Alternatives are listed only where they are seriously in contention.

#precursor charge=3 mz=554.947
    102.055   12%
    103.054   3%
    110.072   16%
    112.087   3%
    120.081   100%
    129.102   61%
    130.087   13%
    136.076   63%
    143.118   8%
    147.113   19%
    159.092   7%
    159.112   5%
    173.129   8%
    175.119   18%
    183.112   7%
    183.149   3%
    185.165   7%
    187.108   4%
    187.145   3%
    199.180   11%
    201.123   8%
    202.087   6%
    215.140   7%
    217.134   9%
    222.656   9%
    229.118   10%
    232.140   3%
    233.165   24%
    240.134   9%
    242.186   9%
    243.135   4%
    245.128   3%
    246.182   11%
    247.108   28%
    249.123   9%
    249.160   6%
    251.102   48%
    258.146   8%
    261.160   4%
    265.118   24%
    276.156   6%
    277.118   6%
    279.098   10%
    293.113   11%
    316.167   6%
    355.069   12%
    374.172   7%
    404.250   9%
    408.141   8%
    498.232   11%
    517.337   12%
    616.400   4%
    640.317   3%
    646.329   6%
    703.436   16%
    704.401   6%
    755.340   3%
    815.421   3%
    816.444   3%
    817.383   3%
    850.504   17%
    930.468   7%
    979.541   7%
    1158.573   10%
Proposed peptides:
- EYIDYEFSVLKEK (almost certain, 99%)
Modifications: none
Bond coverage: 9 of 12
Species: Homo sapiens
Stretches of unproven order: E1-Y2, I3-Y5
What each peak is:
102.055	a1
120.081	F immonium
129.102	y1-H2O
130.087	y1-NH3
136.076	Y immonium
147.113	y1
159.112	int(SV-CO)
187.108	int(SV)
201.123	int(ID-CO)
229.118	int(ID)
242.186	int(LK)
249.123	int(EF-CO)
251.102	int(DY-CO)
258.146	y2-H2O
265.118	a2
276.156	y2
277.118	int(EF)
279.098	int(DY)
293.113	b2
404.250	y3
408.141	int(DYE)
517.337	y4
616.400	y5
703.436	y6
850.504	y7
979.541	y8

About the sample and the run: The sample derives from Homo sapiens. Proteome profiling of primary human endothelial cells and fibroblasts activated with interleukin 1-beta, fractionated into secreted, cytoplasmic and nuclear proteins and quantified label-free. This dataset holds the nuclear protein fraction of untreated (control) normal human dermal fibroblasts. Recorded for this sample: material: primary fibroblasts; treatment: untreated control; extract: nuclear protein fraction; method: LC-MS/MS Q Exactive, data-dependent, label-free. The peptides result from digestion with trypsin. Fragmentation = HCD.